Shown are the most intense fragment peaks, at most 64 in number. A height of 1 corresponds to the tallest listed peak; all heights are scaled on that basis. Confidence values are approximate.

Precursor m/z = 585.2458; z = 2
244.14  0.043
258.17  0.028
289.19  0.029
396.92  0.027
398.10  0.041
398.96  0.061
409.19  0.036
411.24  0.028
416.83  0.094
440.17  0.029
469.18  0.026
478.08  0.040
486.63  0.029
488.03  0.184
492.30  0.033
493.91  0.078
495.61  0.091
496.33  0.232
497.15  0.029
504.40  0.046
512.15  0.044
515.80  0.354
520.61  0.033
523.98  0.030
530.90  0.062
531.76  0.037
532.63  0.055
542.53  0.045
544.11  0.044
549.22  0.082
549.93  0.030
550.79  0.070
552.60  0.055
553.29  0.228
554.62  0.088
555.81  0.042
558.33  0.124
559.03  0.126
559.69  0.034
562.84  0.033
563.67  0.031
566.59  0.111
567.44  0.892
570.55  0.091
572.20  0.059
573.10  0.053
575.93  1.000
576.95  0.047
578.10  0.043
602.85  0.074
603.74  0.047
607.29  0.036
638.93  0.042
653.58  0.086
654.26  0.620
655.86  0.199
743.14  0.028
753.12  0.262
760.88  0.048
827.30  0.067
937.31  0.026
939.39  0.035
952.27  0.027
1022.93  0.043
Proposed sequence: (-17.03)-QASM(+15.99)VSASDM(+15.99)K, 99%
Modifications: cyclisation to pyroglutamate on the N-terminus, oxidation on M4 and oxidation on M10 | Calculated monoisotopic mass: 1168.4740 Da | Error: +2.6 ppm | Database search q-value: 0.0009 | Residues the ladder does not order: Q1-M4, A7-K11
Peak labels: b4-H2O = 398.96, b4 = 416.83, y4-H2O = 478.08, a5 = 488.03, b5 = 515.80, y5 = 567.44, precursor-H2O^2 = 575.93, y6 = 654.26, b8-H2O = 743.14, y7 = 753.12

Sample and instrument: In terms of species, the sample is from Trichococcus patagoniensis. Conditions of this sample: strain: DSM 18806T; material: cells; treatment: growth at 30 °C; extract: French press lysate, in-gel tryptic digest; fraction: gel slice d. Enzyme used for proteolysis: trypsin. Spectra were acquired by CID fragmentation; the instrument was LTQ Orbitrap. Fragments were measured at unit resolution, so match them within 0.5 m/z.